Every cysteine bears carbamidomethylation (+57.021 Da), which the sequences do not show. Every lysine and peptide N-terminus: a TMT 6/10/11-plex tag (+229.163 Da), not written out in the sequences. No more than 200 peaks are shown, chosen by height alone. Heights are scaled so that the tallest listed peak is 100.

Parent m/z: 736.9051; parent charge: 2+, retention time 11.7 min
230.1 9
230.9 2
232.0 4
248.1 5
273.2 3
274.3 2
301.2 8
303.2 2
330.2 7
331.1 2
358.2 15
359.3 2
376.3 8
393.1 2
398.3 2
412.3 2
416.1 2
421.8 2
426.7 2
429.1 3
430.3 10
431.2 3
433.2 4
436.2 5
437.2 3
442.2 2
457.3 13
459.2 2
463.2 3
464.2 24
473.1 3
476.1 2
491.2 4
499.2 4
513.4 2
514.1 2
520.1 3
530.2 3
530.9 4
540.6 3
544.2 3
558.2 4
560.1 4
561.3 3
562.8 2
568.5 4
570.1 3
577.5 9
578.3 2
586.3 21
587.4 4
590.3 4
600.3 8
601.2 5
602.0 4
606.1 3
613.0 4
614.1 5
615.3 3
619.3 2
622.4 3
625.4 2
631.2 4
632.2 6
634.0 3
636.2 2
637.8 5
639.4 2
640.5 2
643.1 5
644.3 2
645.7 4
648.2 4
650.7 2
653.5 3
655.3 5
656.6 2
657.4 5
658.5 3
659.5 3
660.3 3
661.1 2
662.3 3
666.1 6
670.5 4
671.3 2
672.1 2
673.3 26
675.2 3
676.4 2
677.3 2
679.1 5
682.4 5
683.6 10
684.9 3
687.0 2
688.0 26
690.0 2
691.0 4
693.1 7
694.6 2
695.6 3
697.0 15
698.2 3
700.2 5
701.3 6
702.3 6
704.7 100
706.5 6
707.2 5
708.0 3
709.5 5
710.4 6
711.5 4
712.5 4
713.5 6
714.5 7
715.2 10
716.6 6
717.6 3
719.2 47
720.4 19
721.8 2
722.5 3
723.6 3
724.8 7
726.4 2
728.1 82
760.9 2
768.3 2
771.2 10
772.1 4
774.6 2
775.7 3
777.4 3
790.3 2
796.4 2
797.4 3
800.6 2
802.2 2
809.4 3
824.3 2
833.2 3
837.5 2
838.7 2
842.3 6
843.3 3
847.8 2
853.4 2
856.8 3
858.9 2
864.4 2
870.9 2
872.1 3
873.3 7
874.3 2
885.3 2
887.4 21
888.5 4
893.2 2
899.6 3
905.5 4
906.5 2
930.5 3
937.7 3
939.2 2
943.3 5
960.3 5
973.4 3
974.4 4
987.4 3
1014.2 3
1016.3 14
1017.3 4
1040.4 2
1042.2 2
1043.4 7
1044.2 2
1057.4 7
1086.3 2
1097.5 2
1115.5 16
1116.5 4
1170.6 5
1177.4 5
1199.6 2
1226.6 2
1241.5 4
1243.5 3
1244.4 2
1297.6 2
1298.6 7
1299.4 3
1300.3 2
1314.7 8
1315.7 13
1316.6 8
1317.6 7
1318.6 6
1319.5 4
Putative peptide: QVEGQATNLQR [0.99]
Modifications: only the fixed ones
Elemental formula: C58[13C]4H106N19[15N]O21
Error: +0.7 ppm
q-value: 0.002
Protein: Junction plakoglobin (JUP, P14923)
Location: 105-115
Neutral mass: 1471.796 Da
Termini: one end was not made by the enzyme
Identified fragments: 303.2 is y2 | 358.2 is b1 | 359.3 is b1 13C | 457.3 is b2 | 530.2 is y4 | 586.3 is b3 | 587.4 is b3 13C | 702.3 is y6 | 728.1 is parent-18^2+ | 771.2 is b5 | 772.1 is b5 13C | 887.4 is y8 | 888.5 is y8 13C | 1016.3 is y9 | 1017.3 is y9 13C | 1115.5 is y10 | 1116.5 is y10 13C | 1170.6 is b9 | 1298.6 is b10 | 1299.4 is b10 13C

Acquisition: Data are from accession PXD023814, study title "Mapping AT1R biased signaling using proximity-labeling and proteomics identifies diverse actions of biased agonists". The sample material stems from Homo sapiens. Experimental condition: material: cells (streptavidin-enriched proximity-labeled proteins); genotype: doxycycline-inducible AT1R-APEX overexpression; extract: biotin-streptavidin enrichment; method: TMT multiplexed labeling, Orbitrap. Peptides were generated by digestion with trypsin. For these spectra the fragmentation method was CID. The fragment scans are low resolution (about ±0.5 m/z).